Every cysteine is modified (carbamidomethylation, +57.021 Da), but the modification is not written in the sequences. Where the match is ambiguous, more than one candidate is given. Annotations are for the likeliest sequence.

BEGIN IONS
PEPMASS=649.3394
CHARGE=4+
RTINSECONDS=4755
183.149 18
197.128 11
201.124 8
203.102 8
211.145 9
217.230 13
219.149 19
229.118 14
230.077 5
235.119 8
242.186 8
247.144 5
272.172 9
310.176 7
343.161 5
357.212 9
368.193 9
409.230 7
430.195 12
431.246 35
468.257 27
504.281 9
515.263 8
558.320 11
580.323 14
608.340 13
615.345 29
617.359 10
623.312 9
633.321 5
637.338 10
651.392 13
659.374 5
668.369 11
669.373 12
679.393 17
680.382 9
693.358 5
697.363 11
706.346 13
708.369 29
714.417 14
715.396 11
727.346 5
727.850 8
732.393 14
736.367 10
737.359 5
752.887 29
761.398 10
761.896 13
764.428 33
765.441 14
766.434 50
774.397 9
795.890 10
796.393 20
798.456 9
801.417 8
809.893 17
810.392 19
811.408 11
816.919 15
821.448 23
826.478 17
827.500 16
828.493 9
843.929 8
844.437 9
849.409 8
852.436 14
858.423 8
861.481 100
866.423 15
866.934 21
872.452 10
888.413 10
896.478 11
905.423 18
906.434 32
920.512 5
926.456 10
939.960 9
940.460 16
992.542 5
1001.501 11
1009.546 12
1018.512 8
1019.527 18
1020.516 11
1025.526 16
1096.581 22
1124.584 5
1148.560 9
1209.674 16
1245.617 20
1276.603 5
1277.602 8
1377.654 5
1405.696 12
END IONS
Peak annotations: 211.145: b(2)-NH3, 242.186: y(2)-H2O, 357.212: b(3), 368.193: internal-PGVN, 431.246: y(8)^2+, 504.281: b(4), 515.263: internal-PGVNF, 608.340: y(5), 617.359: b(5), 732.393: b(6), 752.887: b(13)^2+, 764.428: y(7), 774.397: y(14)^2+, 816.919: b(14)^2+, 858.423: b(15)-H2O^2+, 861.481: y(8), 872.452: y(16)-H2O^2+
Hits:
1. KVEFLDTTLRDGEQTPGVNFSIK (99%)
Formula: C115H184N30O38
Precursor error: -4.0 ppm
Intensity explained: 24%
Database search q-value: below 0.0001
Protein: 2-isopropylmalate synthase (leuA, A0AAX1K392)
Protein's organism: Streptococcus mutans
Observed mass: 2593.328 Da
Looks chimeric with: HLESLGAIVEEVSLPHSK, 3+, precursor 649.02. Ions: 468.257: y(4), 668.369: y(6), 708.369: b(7), 821.448: b(8), 896.478: y(8), 1025.526: y(9)

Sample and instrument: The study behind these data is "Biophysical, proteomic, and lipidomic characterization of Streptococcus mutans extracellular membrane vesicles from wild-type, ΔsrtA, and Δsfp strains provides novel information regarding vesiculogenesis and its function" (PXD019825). Sampled organism(s): Streptococcus mutans serotype C. Sample conditions: material: cytoplasmic membrane; medium: Terleckyj defined medium; genotype: srtA deletion. Proteolytic enzyme: trypsin. Run on Q Exactive HF.